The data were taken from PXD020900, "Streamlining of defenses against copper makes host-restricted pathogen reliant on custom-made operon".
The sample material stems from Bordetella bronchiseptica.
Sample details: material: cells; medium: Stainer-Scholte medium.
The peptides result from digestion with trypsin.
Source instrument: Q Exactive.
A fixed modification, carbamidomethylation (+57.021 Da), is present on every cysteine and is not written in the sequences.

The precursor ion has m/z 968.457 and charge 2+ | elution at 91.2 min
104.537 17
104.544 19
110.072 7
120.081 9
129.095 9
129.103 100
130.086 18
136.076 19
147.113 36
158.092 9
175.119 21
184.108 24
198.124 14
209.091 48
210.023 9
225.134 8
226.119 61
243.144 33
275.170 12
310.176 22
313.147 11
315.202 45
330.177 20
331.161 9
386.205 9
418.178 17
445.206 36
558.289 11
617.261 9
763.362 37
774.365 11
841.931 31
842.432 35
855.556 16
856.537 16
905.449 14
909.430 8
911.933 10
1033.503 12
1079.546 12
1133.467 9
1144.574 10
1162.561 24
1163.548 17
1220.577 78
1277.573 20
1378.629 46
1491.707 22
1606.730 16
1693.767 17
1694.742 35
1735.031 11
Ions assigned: 147.113: y1 +K, 310.176: y2 +Y, 905.449: y6, 1033.503: y7 +Q, 1162.561: y8 +E, 1277.573: y9 +D, 1378.629: y10 +T, 1491.707: y11 +I, 1606.730: y12 +D, 1693.767: y13 +S, 243.144: b2 +NK, 330.177: b3 +S, 445.206: b4 +D, 558.289: b5 +I, 774.365: b7 +TD, 129.103: y1-18, 130.086: y1-17, 225.134: b2-18, 226.119: b2-17, 313.147: b3-17, 331.161: internal-KSD, 120.081: immonium F, 136.076: immonium Y
What it could be:
#1 NKSDITDEQYREFYK 99%
Modifications: none; Calculated monoisotopic mass: 1934.9010 Da; Explained intensity: 49%; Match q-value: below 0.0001; Protein match: Chaperone protein HtpG (htpG, Q7WQ31); Position in protein: 247-261; Residues the ladder does not order: N1-K2, Y10-F13